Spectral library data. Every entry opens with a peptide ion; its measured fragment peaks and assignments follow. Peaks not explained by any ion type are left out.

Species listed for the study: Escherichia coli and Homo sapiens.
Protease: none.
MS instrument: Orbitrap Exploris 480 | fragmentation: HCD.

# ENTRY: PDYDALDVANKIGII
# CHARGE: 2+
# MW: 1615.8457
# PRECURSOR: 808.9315
M/Z|int|Ion
136.08|85.8|Imm-Y
185.09|36.8|a2
213.09|100.0|b2
376.15|28.9|b3
491.18|73.9|b4
562.21|50.3|b5
647.30|28.6|a6
675.30|25.9|b6
728.47|23.8|y7
790.32|53.2|b7
942.57|25.7|y9
Reliability: near certain

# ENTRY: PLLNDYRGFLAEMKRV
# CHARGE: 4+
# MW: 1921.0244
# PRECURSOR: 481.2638
M/Z|int|Ion
120.08|21.5|Imm-F
136.08|23.9|Imm-Y
173.09|40.6|internal AE-CO
183.15|82.2|a2
199.18|50.9|internal LL-CO
201.09|25.0|internal AE
211.14|35.4|b2
227.18|14.4|internal LL
267.16|22.8|y4²⁺
367.20|12.6|y6²⁺
402.28|33.0|y3
524.26|14.7|internal YRGF
533.32|46.2|y4
538.78|15.4|b9²⁺
553.30|23.8|b5
571.30|22.9|y14³⁺
595.32|16.2|b10²⁺
608.99|12.8|y15³⁺
662.37|45.5|y5
685.37|42.8|y11²⁺
733.40|40.8|y6
742.88|25.0|y12²⁺
799.91|100.0|y13²⁺
856.45|27.9|y14²⁺
Reliability: near certain